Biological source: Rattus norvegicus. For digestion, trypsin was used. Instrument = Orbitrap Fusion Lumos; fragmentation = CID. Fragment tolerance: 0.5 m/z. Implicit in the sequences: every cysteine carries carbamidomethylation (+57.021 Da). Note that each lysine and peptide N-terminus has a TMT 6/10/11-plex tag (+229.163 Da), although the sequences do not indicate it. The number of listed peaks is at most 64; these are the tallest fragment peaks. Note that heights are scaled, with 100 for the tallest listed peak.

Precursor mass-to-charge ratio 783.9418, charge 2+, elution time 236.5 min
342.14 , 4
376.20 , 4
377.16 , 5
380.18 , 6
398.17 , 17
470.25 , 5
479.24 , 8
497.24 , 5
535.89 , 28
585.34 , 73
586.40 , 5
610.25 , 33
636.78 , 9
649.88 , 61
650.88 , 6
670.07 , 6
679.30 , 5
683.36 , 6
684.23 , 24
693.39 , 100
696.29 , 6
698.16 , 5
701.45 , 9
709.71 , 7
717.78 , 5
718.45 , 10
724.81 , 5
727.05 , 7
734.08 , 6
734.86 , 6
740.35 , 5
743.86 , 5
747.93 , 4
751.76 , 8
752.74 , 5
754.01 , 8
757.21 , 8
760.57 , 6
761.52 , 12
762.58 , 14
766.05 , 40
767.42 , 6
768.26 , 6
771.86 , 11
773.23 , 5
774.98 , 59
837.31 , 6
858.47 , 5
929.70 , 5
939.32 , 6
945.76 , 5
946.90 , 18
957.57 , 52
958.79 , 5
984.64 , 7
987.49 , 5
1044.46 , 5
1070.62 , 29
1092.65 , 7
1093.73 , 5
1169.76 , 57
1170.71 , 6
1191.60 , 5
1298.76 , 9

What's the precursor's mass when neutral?
It comes to 1565.869 Da, via (m/z − 1.00728) × 2.

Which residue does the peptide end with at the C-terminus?
That is tyrosine (Y).

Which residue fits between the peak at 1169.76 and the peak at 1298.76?
Here the gap is 129.00, a match for glutamate (E) with its residue mass of 129.04.

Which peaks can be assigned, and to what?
[(398.17, "y3+"), (497.24, "y4+"), (610.25, "y5+"), (858.47, "b6+"), (957.57, "b7+"), (1070.62, "b8+"), (1169.76, "b9+"), (1298.76, "b10+"), (380.18, "y3-H2O+"), (479.24, "y4-H2O+"), (774.98, "precursor-H2O++"), (1170.71, "b9+ M+1")]

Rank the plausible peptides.
1. LALETTVLVESY - 0.99

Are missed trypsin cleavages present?
Zero.

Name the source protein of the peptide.
Actin-related protein 2 (Actr2, Q5M7U6), residues 233 to 244.

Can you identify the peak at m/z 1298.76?
m/z 1298.76 is identified as b10+, representing the first 10 residues (LALETTVLVE), charge 1+.